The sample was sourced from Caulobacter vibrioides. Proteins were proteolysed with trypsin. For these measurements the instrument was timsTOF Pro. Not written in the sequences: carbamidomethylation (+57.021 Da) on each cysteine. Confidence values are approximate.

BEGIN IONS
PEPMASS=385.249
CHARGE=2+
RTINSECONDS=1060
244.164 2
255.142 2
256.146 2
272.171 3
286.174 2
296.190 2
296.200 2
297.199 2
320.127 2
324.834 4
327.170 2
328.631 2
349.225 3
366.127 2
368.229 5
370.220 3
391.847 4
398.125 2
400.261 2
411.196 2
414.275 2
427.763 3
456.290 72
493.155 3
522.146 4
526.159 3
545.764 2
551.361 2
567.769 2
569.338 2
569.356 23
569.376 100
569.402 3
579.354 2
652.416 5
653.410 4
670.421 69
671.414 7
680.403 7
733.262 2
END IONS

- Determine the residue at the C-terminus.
  R = arginine.

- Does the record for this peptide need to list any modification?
  No, nothing to report.

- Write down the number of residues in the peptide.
  Length: 7 residues.

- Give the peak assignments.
  255.14 y2-NH3, 272.17 y2, 286.17 int(TIA), 296.20 b3-H2O, 368.23 y3-NH3, 456.29 y4, 569.38 y5, 652.42 y6-H2O, 653.41 y6-NH3, 670.42 y6

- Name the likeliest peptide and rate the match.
  VTIALPR
Posterior probability: 98%